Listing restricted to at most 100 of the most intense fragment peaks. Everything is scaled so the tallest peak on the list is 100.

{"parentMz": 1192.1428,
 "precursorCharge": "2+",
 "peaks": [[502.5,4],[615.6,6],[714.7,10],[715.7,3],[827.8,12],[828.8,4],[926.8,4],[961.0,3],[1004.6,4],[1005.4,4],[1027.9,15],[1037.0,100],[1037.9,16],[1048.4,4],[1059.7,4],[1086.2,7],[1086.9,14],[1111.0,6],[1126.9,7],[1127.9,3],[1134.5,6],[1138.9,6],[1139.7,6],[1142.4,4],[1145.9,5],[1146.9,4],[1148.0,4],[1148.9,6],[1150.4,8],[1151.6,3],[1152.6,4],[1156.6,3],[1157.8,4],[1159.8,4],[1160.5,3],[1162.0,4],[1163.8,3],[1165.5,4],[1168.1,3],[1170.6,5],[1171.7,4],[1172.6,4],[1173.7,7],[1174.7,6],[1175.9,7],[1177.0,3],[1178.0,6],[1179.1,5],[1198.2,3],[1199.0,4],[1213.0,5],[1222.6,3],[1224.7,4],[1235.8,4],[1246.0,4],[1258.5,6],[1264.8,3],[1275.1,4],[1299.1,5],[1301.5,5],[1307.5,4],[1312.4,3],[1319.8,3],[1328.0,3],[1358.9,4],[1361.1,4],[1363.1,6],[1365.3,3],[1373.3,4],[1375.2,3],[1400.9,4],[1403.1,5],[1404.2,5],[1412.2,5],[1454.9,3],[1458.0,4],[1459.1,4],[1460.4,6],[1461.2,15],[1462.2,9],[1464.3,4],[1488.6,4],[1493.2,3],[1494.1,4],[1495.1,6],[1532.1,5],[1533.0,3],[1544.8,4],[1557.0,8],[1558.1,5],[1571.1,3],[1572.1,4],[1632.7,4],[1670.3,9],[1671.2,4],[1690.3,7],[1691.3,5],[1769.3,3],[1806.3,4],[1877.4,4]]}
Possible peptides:
1. VLVPVADGTEEM[Oxidation]EAVIVIDVLR (confidence 99%)
Molecular formula: C105H179N25O35S
Calculated mass: 2382.2716 Da
Error: -0.2 ppm
Cleavages seen: 11 of 21
Residues whose order the peaks leave open: V1-V3, P4-D7, G8-T9, E13-A14, D19-R22
Assignments:
502.5  y4
615.6  y5
714.7  y6
715.7  y6 13C
827.8  y7
828.8  y7 13C
926.8  y8
1027.9  y19-H2O++
1037.0  y19++
1111.0  b11
1126.9  y10
1127.9  y10 13C
1403.1  y12
1404.2  y12 13C
1458.0  b14
1459.1  b14 13C
1532.1  y13
1533.0  y13 13C
1557.0  b15
1558.1  b15 13C
1670.3  b16
1671.2  b16 13C
1690.3  y15
1691.3  y15 13C

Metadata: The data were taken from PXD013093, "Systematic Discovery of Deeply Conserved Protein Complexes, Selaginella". Sample species: Selaginella moellendorffii. The protease used was trypsin. Instrument used: Orbitrap Fusion Lumos. The fragment scans are low resolution (about ±0.5 m/z).